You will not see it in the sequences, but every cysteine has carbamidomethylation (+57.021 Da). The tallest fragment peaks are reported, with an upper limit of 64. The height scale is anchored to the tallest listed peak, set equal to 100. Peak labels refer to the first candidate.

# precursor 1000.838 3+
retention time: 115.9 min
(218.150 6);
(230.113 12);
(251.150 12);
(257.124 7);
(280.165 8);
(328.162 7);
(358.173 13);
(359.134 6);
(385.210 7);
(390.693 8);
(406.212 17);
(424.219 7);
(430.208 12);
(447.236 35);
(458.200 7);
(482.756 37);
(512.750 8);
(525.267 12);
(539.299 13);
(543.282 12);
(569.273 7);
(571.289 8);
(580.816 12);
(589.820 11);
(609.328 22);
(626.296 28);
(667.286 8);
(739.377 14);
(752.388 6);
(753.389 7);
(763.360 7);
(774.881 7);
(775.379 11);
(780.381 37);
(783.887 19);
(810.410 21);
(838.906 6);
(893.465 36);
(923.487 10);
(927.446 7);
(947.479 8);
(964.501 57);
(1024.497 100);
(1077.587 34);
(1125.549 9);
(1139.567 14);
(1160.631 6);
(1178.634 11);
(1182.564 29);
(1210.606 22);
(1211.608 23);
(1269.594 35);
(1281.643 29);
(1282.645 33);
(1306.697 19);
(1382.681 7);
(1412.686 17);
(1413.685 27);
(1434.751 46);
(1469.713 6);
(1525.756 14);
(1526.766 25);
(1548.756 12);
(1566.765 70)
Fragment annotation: y2 = 218.150 | y4 = 406.212 | y5 = 569.273 | y6 = 626.296 | y7 = 739.377 | y9 = 927.446 | y10 = 1024.497 | y10^2 = 512.750 | y11 = 1125.549 | y12 = 1182.564 | y13 = 1269.594 | y14 = 1382.681 | y15 = 1469.713 | y16 = 1566.765 | y16^2 = 783.887 | b2 = 251.150 | b7 = 780.381 | b7^2 = 390.693 | b8 = 893.465 | b8^2 = 447.236 | b9 = 964.501 | b9^2 = 482.756 | b10 = 1077.587 | b10^2 = 539.299 | b11 = 1178.634 | b11^2 = 589.820 | b13 = 1306.697 | b14 = 1434.751 | y16-H2O = 1548.756 | y16-H2O^2 = 774.881 | y16-NH3^2 = 775.379 | y17-H2O^2 = 838.906 | b7-NH3 = 763.360 | b9-NH3 = 947.479 | b11-H2O = 1160.631 | b11-H2O^2 = 580.816 | b12-H2O^2 = 609.328 | a7 = 752.388 | TGA internal = 230.113 | GAQ internal = 257.124 | TGAQ internal = 358.173 | PSLS internal = 385.210
Proposed sequence: HLMNNGLLALTGAQPSLSGTPGMLGYGMAK
How sure: almost certain, 99%
Mods: none
Formula: C130H214N36O39S3
Intensity explained: 72%
Cleavages seen: 20 of 29
Protein: Dihydropteridine reductase (NEMVEDRAFT_v1g242045, A7S0R5)
Protein positions: 122-151
Measured neutral mass: 2999.492 Da
Probable co-eluting peptide: FNGGVLMAADTLGSYGSLAR/2 at m/z 1000.49, with y7 = 753.389 | y8 = 810.410 | y11 = 1139.567 | y12 = 1210.606 | y13 = 1281.643 | y14 = 1412.686

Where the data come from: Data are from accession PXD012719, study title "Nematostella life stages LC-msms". The sample originates from Nematostella vectensis. Protease: trypsin. How were the spectra acquired? On Q Exactive, using HCD.